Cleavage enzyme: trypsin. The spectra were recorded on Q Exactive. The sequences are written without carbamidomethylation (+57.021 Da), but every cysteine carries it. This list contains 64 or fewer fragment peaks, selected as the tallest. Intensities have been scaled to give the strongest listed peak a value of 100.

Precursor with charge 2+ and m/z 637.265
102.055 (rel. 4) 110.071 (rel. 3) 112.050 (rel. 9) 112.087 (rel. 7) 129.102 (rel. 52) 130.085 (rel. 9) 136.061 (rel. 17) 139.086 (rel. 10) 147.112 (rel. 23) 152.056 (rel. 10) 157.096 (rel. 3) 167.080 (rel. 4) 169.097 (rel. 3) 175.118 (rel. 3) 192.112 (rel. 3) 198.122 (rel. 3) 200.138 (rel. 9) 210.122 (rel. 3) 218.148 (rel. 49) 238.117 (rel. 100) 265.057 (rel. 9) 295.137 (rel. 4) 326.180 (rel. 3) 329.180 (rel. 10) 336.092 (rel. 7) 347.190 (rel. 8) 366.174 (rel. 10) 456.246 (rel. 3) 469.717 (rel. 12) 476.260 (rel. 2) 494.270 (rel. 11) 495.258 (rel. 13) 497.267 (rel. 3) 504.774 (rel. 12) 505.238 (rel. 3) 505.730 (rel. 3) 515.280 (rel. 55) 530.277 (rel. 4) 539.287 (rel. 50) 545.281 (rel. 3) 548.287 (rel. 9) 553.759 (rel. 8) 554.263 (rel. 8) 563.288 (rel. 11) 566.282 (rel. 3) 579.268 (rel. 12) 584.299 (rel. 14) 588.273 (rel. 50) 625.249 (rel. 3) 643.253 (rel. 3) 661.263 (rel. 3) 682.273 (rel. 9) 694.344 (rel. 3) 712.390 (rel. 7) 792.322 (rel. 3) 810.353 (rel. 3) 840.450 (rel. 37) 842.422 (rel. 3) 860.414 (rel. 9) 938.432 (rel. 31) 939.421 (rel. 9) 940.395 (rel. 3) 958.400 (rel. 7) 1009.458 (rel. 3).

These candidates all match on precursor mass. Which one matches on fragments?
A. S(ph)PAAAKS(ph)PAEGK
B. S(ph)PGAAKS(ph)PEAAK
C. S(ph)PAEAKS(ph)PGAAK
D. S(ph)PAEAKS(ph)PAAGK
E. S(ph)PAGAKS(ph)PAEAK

Best fit: E

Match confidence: 99%
Peaks accounted for:
ion	m/z
imm E	102.055
y1-H2O	129.102
y1-NH3	130.085
y1	147.112
b2-H3PO4	167.080
int. PA	169.097
y2-H2O	200.138
y2	218.148
b3-H3PO4	238.117
b2	265.057
b4-H3PO4	295.137
y3-H2O	329.180
b3	336.092
y3	347.190
b5-H3PO4	366.174
y10-H3PO4²⁺	456.246
y9²⁺	469.717
b6-H3PO4	494.270
y5-H2O	497.267
y11-H3PO4²⁺	504.774
y10²⁺	505.238
y5	515.280
y11²⁺	553.759
y11²⁺ isotope	554.263
y6-H3PO4	584.299
precursor-H3PO4²⁺	588.273
b7-H3PO4	661.263
y6	682.273
y7-H3PO4	712.390
y9-H3PO4	840.450
y9	938.432
b10-H3PO4	958.400
y10	1009.458